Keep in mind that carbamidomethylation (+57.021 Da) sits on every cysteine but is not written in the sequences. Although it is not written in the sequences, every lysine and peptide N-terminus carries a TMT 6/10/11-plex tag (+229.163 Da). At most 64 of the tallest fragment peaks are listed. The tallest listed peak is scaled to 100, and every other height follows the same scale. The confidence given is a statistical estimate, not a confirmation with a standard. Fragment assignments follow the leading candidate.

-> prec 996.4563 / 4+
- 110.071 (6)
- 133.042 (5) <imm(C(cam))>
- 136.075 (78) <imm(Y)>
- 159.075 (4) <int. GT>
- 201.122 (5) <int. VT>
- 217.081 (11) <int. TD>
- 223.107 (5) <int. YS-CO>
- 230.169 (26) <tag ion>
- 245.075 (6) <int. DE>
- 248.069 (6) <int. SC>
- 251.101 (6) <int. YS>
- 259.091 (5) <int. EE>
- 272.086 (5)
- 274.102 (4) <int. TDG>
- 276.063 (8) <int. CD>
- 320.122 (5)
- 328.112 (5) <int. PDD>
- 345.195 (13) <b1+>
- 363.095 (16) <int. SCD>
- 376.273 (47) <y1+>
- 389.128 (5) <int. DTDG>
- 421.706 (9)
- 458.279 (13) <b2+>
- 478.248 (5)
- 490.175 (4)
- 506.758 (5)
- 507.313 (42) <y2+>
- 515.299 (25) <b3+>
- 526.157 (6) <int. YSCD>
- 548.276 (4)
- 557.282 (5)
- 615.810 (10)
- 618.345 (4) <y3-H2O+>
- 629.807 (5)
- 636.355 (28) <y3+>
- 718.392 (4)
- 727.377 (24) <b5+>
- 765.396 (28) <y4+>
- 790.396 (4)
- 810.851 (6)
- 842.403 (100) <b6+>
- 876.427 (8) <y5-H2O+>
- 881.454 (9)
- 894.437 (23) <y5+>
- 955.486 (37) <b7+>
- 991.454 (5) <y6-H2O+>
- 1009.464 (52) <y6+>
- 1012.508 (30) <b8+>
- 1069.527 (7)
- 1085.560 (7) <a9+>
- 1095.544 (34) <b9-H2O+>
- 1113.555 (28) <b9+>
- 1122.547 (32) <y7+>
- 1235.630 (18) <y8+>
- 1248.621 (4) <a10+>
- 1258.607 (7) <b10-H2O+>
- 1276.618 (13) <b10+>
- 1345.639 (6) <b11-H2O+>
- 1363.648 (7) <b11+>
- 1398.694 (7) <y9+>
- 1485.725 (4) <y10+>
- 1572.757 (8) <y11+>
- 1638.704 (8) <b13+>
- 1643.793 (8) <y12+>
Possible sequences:
  DLGPDDLGTYSCDVTDTDGIASSYLIDEEEMK (0.99)
Elemental formula: C163[13C]8H266N36[15N]2O66S2
Calculated mass: 3981.8277 Da
Matched intensity: 90%
Backbone bonds with an ion: 23 of 31
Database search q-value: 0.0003
Observed mass: 3981.796 Da

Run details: The digesting enzyme was trypsin. Which fragmentation method? HCD.